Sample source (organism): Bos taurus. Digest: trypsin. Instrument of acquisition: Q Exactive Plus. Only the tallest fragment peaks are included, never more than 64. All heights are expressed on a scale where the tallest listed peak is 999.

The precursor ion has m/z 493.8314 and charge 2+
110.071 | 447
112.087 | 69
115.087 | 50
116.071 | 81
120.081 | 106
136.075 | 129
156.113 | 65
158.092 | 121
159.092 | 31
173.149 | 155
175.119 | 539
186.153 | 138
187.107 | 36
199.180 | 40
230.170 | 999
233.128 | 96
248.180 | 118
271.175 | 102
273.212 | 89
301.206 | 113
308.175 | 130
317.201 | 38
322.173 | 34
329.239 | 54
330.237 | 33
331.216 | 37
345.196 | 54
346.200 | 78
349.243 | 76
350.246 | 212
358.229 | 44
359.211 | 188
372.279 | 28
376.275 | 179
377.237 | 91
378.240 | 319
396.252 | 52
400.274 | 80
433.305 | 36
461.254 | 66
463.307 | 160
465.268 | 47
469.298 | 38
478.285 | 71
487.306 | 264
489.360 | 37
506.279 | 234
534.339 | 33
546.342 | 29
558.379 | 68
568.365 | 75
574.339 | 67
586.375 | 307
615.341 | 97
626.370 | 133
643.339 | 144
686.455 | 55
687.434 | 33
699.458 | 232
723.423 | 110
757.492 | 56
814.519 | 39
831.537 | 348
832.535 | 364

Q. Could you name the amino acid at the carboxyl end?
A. Arginine (R)

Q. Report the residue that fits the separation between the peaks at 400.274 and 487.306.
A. The separation is 87.032, consistent with serine (S) at residue mass 87.032.

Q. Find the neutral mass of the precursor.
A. The value is 985.648 Da, the product of (m/z − 1.00728) and 2.

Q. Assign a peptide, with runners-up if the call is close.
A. (tmt)-AVSVLLR
Confidence: 98%
Lower-ranked matches: nothing close

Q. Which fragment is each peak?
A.
* 112.09 = Imm-R-17
* 158.09 = y1-17
* 175.12 = y1
* 230.17 = cleaved tag
* 271.18 = y2-17
* 273.21 = a1
* 301.21 = b1
* 372.28 = a2
* 400.27 = b2
* 469.30 = b3-18
* 487.31 = b3
* 558.38 = a4
* 568.37 = b4-18
* 586.38 = b4
* 686.46 = y6
* 699.46 = b5

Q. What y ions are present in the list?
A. y1 and y6.